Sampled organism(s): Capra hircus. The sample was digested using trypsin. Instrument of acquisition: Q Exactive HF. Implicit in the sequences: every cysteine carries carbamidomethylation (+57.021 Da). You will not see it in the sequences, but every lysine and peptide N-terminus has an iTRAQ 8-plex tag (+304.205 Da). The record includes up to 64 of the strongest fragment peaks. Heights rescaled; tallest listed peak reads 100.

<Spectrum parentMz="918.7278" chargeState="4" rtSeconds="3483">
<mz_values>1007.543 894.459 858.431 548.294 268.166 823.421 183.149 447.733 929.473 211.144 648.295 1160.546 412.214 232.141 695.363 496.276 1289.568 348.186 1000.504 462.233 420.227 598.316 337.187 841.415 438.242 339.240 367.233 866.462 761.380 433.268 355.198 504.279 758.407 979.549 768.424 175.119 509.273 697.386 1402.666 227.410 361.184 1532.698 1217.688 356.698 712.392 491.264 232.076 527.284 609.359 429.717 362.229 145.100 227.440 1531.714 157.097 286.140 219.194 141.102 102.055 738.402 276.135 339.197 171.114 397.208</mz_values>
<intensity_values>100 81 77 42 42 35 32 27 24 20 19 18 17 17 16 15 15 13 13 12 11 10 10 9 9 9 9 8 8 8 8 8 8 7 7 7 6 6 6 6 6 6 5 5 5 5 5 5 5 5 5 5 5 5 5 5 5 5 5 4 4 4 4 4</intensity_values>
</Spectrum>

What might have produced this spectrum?
GADFQALPLGSTAAVAPLGVELECAAPLGETEGR (prob. 99%)

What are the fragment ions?
102.055 E immonium; 157.097 int GV; 171.114 int LG; 175.119 y1; 183.149 int LP-CO; 211.144 int LP; 232.076 int CA; 232.141 y2; 268.166 int PLG; 276.135 int FQ; 286.140 int GVE; 355.198 int PLGS; 361.184 y3; 362.229 b1; 367.233 int PLGV; 397.208 int PLGE; 429.717 y8^2+; 433.268 b2; 462.233 y4; 496.276 int PLGVE; 527.284 int PLGSTA; 548.294 b3; 609.359 int PLGVEL; 648.295 y6; 695.363 b4; 761.380 y7; 823.421 b5; 841.415 y8-NH3; 858.431 y8; 866.462 a6; 894.459 b6; 929.473 y9; 979.549 a7; 1000.504 y10; 1007.543 b7; 1160.546 y11; 1217.688 b9; 1289.568 y12; 1402.666 y13; 1531.714 y14

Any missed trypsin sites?
Count: 0.

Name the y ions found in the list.
y1, y2, y3, y4, y6, y7, y8, y9, y10, y11, y12, y13 and y14.

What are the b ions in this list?
b1, b2, b3, b4, b5, b6, b7 and b9.